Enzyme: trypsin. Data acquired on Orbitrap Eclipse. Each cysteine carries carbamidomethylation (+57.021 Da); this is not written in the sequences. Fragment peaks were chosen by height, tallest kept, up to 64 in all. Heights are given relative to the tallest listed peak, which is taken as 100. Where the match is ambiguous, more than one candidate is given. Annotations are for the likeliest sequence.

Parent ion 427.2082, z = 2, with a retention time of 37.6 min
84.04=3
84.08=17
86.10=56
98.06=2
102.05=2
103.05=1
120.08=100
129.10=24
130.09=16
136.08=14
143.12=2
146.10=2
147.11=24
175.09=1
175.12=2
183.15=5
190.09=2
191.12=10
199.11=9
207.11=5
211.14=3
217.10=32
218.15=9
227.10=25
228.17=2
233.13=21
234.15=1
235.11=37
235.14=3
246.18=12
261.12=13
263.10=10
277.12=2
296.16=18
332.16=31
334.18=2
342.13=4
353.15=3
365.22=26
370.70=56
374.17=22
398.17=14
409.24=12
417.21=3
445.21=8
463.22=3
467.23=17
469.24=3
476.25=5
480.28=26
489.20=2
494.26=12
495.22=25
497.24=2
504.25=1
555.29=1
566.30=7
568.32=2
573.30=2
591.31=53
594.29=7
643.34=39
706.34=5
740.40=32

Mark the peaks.
147.11 [y1 +K] | 218.15 [y2 +A] | 365.22 [y3 +F] | 494.26 [y4 +E] | 591.31 [y5 +P] | 296.16 [y5^2+] | 706.34 [y6 +D] | 263.10 [b2 +FD] | 489.20 [b4 +PE] | 129.10 [y1-H2O] | 130.09 [y1-NH3] | 476.25 [y4-H2O] | 573.30 [y5-H2O] | 235.11 [a2] | 332.16 [a3] | 342.13 [internal DPE] | 374.17 [internal PEF] | 445.21 [internal PEFA] | 84.04 [immonium E-H2O] | 84.08 [immonium K-NH3] | 102.05 [immonium E] | 120.08 [immonium F]

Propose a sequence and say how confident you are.
FDPEFAK (0.99)
Probable second peptide in the scan: IPYAYVK (2+), giving 211.14 [b2] | 246.18 [y2] | 409.24 [y3] | 480.28 [y4] | 643.34 [y5] | 740.40 [y6]